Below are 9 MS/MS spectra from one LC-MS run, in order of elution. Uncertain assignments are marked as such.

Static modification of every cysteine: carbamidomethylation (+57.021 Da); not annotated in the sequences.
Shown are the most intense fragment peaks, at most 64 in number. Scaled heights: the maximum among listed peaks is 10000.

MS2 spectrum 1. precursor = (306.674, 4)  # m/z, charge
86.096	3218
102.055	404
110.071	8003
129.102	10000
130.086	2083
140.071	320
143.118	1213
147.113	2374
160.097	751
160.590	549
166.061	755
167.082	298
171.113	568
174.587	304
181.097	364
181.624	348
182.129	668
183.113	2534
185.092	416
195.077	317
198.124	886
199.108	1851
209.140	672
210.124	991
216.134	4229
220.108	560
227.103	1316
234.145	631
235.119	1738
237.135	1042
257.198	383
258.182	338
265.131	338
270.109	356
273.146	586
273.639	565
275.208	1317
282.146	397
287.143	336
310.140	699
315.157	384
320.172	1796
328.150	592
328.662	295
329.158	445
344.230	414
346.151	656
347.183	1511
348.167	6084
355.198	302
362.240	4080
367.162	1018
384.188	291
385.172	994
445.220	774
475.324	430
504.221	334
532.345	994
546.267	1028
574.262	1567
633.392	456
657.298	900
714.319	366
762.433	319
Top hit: QVHPETGISKK, probability 0.99
Explained intensity: 77%
Ion assignments: imm. L/I 86.096, imm. E 102.055, imm. H 110.071, y1-H2O 129.102, y1-NH3 130.086, GI-CO internal 143.118, y1 147.113, GI internal 171.113, b3-NH3^2+ 174.587, y3^2+ 181.624, SK-H2O internal 198.124, PE-CO internal 199.108, VH-CO internal 209.140, b2-H2O 210.124, SK internal 216.134, PE internal 227.103, HP internal 235.119, VH internal 237.135, y2-H2O 257.198, y2-NH3 258.182, y2 275.208, b5-H2O^2+ 287.143, PET-H2O internal 310.140, PET internal 328.150, y3-H2O 344.230, b3-H2O 347.183, b3-NH3 348.167, y3 362.240, PETG internal 385.172, b4-NH3 445.220, y4 475.324, y5 532.345, b5-NH3 574.262, y6 633.392, y7 762.433

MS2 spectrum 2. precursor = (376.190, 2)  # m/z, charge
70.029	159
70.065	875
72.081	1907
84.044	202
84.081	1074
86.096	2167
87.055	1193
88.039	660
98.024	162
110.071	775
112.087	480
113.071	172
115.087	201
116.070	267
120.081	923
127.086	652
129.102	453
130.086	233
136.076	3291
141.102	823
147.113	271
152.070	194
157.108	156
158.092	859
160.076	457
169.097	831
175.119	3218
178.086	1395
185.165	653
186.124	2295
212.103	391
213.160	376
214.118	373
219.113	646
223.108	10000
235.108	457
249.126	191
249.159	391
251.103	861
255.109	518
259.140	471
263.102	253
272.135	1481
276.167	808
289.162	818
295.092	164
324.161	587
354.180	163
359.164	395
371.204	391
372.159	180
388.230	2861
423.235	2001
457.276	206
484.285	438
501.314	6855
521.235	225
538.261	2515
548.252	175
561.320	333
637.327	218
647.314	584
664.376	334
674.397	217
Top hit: SFSPGTR, probability 0.70; else something unlisted, probability 0.30
Ion assignments: imm. P 70.065, imm. R-NH3 112.087, imm. F 120.081, y1-H2O 157.108, y1-NH3 158.092, y1 175.119, b2 235.108, y5^2+ 259.140, y2 276.167, y6-NH3^2+ 324.161, y6-NH3 647.314

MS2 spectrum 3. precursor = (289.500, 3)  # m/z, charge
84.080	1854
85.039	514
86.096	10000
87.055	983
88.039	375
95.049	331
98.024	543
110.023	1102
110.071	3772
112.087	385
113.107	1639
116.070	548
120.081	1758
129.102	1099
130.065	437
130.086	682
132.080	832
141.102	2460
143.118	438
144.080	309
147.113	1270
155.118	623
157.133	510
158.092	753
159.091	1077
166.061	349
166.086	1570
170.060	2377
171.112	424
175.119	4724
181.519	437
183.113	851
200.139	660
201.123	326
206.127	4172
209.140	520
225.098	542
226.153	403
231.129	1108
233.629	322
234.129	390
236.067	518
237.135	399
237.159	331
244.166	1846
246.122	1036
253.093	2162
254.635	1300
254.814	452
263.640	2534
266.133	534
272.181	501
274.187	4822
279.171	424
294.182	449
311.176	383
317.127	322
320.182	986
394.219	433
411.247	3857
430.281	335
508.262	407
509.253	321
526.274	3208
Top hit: NLLDHVR, probability 0.99
Explained intensity: 58%
Organism: Toxoplasma gondii
Ion assignments: imm. L/I 86.096, a1 87.055, imm. D 88.039, imm. H 110.071, imm. R-NH3 112.087, y1-NH3 158.092, y1 175.119, a2 200.139, y3^2+ 206.127, HV-CO internal 209.140, DH-CO internal 225.098, HV internal 237.135, DH internal 253.093, y4-H2O^2+ 254.635, y4^2+ 263.640, y2 274.187, y5-H2O^2+ 311.176, y5^2+ 320.182, y3-NH3 394.219, y3 411.247, y4-H2O 508.262, y4 526.274

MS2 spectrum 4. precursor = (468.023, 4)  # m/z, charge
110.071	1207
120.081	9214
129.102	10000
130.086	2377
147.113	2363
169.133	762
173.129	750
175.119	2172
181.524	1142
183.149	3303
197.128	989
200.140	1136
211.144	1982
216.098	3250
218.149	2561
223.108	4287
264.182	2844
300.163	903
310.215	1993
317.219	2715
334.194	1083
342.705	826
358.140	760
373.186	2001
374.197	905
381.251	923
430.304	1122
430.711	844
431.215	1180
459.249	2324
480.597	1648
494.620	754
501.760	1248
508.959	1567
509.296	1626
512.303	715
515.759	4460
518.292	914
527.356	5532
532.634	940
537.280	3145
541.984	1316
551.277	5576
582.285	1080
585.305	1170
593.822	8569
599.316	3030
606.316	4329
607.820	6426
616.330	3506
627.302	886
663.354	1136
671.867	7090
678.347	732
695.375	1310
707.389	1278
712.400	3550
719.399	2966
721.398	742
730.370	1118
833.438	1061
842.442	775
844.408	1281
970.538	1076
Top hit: RTDFARPGEALKPIVAK, probability 0.99
Explained intensity: 49%
Organism: Toxoplasma gondii
Ion assignments: imm. F 120.081, y1-H2O 129.102, y1-NH3 130.086, y1 147.113, y2-H2O 200.140, y2 218.149, y5^2+ 264.182, PIV internal 310.215, y3 317.219, b3 373.186, b6^2+ 374.197, PIVA internal 381.251, y4 430.304, b13^3+ 480.597, b9^2+ 515.759, b14^3+ 518.292, y5 527.356, b10^2+ 551.277, b11^2+ 607.820, b12-NH3^2+ 663.354, b12^2+ 671.867, b6-NH3 730.370
Another precursor seems to contribute: TNIFHFR (2+), giving y1 175.119, b2 216.098, y3 459.249, y4 606.316, y5 719.399, y6 833.438

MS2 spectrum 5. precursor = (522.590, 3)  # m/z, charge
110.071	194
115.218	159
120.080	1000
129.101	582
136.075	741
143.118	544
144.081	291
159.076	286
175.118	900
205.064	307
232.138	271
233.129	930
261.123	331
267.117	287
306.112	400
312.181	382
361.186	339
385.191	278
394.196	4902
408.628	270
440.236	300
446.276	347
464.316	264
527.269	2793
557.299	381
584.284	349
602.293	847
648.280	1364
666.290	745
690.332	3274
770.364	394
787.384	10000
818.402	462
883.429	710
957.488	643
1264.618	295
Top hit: TGM(+15.99)FGVGIPYSQHR, probability 0.99
Explained intensity: 87%
Organism: Toxoplasma gondii
Ion assignments: imm. H 110.071, imm. F 120.080, imm. Y 136.075, b2 159.076, y1 175.118, GM(+15.99) internal 205.064, PY-CO internal 233.129, PY internal 261.123, b3 306.112, y2 312.181, FGVG internal 361.186, y6-H2O^2+ 385.191, y6^2+ 394.196, y3 440.236, y4 527.269, y10^2+ 557.299, b7-CH4SO 602.293, b7-H2O 648.280, b7 666.290, y5 690.332, y6-NH3 770.364, y6 787.384, y8 957.488

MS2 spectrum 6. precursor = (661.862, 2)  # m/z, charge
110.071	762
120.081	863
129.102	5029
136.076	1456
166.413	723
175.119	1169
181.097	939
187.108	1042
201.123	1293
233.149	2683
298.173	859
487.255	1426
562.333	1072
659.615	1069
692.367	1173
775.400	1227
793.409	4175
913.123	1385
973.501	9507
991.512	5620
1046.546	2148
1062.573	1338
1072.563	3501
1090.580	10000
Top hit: KYIGTETPTVIT, probability 0.90
Explained intensity: 70%
Organism: Toxoplasma gondii
Ion assignments: imm. Y 136.076, TV internal 201.123, y2 233.149, b9-H2O^2+ 487.255, b6 692.367, b7-H2O 775.400, b7 793.409, b9-H2O 973.501, b9 991.512, b10-H2O 1072.563, b10 1090.580

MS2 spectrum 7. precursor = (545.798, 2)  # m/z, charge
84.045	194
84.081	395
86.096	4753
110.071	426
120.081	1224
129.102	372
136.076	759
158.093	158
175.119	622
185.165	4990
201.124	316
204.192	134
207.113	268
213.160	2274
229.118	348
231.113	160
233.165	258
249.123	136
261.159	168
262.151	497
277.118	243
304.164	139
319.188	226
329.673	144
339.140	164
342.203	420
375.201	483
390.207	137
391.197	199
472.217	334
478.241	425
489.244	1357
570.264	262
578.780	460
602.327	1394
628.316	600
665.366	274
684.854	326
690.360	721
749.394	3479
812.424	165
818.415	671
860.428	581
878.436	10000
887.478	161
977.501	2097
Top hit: IVEFINAER, probability 0.99
Explained intensity: 82%
Organism: Toxoplasma gondii
Ion assignments: imm. E-H2O 84.045, imm. L/I 86.096, imm. F 120.081, y1-NH3 158.093, y1 175.119, a2 185.165, VE-CO internal 201.124, b2 213.160, VE internal 229.118, FI-CO internal 233.165, EF-CO internal 249.123, FI internal 261.159, EF internal 277.118, y2 304.164, b3 342.203, y3 375.201, y4-NH3 472.217, y4 489.244, y5 602.327, y6 749.394, y7-H2O 860.428, y7 878.436, y8 977.501

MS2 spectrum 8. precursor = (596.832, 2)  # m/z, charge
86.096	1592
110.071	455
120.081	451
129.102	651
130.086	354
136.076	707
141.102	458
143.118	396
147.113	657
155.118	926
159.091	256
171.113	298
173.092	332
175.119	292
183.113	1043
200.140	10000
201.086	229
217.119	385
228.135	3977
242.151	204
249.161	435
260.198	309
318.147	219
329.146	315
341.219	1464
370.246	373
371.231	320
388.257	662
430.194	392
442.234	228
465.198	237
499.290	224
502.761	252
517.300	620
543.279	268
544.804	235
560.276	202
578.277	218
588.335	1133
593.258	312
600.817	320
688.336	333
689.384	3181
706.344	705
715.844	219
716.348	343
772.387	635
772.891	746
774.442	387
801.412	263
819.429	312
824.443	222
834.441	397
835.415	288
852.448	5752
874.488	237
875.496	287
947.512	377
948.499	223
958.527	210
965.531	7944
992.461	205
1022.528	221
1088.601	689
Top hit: NILYTAEQLK, probability 0.99
Explained intensity: 76%
Organism: Toxoplasma gondii
Ion assignments: imm. L/I 86.096, y1-H2O 129.102, y1-NH3 130.086, imm. Y 136.076, y1 147.113, TA internal 173.092, a2 200.140, AE internal 201.086, b2 228.135, QL internal 242.151, y2 260.198, AEQ internal 329.146, b3 341.219, y3-H2O 370.246, y3-NH3 371.231, y3 388.257, TAEQ internal 430.194, AEQL internal 442.234, YTAE internal 465.198, y4-H2O 499.290, y4 517.300, y5 588.335, y6 689.384, y7-H2O 834.441, y7-NH3 835.415, y7 852.448, y8-NH3 948.499, y8 965.531

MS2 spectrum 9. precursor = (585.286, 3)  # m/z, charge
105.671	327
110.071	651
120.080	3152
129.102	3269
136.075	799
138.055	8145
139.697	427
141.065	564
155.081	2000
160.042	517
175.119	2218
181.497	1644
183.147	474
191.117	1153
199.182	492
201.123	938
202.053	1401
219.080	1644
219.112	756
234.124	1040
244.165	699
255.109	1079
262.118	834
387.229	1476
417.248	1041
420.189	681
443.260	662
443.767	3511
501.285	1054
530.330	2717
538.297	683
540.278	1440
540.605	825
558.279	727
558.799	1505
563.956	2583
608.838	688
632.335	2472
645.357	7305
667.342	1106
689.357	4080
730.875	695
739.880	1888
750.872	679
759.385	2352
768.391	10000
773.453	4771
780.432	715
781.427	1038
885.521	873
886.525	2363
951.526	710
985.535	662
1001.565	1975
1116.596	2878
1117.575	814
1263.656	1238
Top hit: AM(+15.99)GTNFDDIKDILER, probability 0.99
Explained intensity: 64%
Organism: Toxoplasma gondii
Ion assignments: imm. F 120.080, b2-CH4SO 155.081, y1 175.119, b2 219.080, NF-CO internal 234.124, NF internal 262.118, y6^2+ 387.229, y3 417.248, GTNF internal 420.189, y7^2+ 443.767, y8^2+ 501.285, y4 530.330, y9^2+ 558.799, prec-CH4SO^3+ 563.956, y10^2+ 632.335, y5 645.357, y11^2+ 689.357, y12-H2O^2+ 730.875, y12^2+ 739.880, y13-H2O^2+ 759.385, y13^2+ 768.391, y6 773.453, y8 1001.565, y9 1116.596, y10 1263.656

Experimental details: Sample origin: Toxoplasma gondii ME49. The sample: strain: ME49; extract: in-gel tryptic digest. Protein cleavage by trypsin. MS used: Orbitrap Eclipse.